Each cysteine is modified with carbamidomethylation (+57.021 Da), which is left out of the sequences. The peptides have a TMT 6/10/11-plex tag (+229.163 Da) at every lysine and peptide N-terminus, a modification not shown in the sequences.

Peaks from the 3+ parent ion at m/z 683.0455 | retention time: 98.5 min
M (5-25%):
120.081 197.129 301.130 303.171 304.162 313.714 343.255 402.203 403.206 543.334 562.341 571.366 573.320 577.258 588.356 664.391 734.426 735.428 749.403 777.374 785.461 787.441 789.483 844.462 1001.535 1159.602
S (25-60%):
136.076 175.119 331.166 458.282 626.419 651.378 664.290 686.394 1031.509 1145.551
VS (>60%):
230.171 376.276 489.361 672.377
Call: IDLDTEDNIYHLK 0.99
Mods: only the fixed ones; Formula: C86[13C]8H149N19[15N]2O29; Calculated monoisotopic mass: 2046.1039 Da; Error: +5.2 ppm; Bonds covered: 11 of 12; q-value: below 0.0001; Species: Mus musculus; Neutral mass: 2046.115 Da; Stretches of unproven order: E6-D7
Assigned peaks:
376.28  y1
489.36  y2
626.42  y3
313.71  y3++
789.48  y4
343.26  b1
458.28  b2
571.37  b3
686.39  b4
787.44  b5
1031.51  b7
1145.55  b8
301.13  int YH
136.08  immonium Y
230.17  tag ion

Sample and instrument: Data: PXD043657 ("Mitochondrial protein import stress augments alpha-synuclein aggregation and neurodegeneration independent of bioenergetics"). This sample is of Mus musculus origin. Sample details: material: spinal cord, Triton X-100 insoluble fraction; extract: 0.5% Triton X-100 insoluble fraction. The peptides result from digestion with trypsin. Instrument used: Orbitrap Fusion Lumos.